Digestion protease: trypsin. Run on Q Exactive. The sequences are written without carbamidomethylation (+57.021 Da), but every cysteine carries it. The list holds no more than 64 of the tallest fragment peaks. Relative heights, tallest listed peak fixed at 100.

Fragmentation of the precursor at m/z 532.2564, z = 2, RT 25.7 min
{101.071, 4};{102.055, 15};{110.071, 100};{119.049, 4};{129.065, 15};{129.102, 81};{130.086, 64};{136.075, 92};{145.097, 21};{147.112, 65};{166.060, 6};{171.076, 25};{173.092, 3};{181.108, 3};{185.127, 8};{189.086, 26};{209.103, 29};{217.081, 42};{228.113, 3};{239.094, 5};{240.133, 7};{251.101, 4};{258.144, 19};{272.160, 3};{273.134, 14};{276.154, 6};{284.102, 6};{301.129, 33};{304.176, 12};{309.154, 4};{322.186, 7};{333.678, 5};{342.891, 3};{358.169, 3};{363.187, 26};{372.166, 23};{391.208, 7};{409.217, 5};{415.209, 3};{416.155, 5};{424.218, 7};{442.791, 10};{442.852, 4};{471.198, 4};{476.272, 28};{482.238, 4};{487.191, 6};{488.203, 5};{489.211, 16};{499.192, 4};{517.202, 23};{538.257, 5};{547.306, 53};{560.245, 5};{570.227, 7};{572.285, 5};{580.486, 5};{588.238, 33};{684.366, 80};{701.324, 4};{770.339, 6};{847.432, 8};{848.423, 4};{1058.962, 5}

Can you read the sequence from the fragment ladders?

The neutral mass is 1062.498 Da for the 2+ precursor at m/z 532.2564.

y series (read from the C-terminus; start 19.018, water plus a proton):
y1 147.112: +128.094 = K
y2 276.154: +129.042 = E
y3 363.187: +87.033 = S
y4 476.272: +113.085 = L/I
y5 547.306: +71.034 = A
y6 684.366: +137.060 = H
y7 847.432: +163.066 = Y
Subtracting the last y ion from MH+: 216.07 = a gap consistent with D + T, or E + S

b series from the N-terminal end, starting value H+ (1.007):
b2 217.081: +216.074 = a gap consistent with D + T, or E + S
b4 517.202: +300.121 = a gap consistent with H + Y, or N + W
b5 588.238: +71.036 = A
b6 701.324: +113.086 = L/I
Delta (MH+ - H2O - last b): 344.17 = unidentified residues

Sequence with mass gaps: [216.074]YHALSEK. I and L are not distinguished.

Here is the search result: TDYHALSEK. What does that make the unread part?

TD accounts for the 216.074 gap (calc. 216.075).
Its calculated mass is 1062.498 Da, and the precursor gives 1062.498.

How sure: 0.99
Peaks accounted for: Imm-E 102.06 | Imm-H 110.07 | y1-H2O 129.10 | y1-NH3 130.09 | Imm-Y 136.08 | y1 147.11 | HA-CO internal 181.11 | AL internal 185.13 | a2 189.09 | HA internal 209.10 | b2 217.08 | y2-H2O 258.14 | ALS internal 272.16 | YH-CO internal 273.13 | y2 276.15 | YH internal 301.13 | HAL internal 322.19 | y6-H2O²⁺ 333.68 | y3 363.19 | YHA internal 372.17 | HALS internal 409.22 | y7-H2O²⁺ 415.21 | DYH internal 416.16 | y7²⁺ 424.22 | y4 476.27 | DYHA internal 487.19 | a4 489.21 | b4-H2O 499.19 | b4 517.20 | y5 547.31 | a5 560.25 | b5-H2O 570.23 | b5 588.24 | y6 684.37 | b6 701.32 | b7-H2O 770.34 | y7 847.43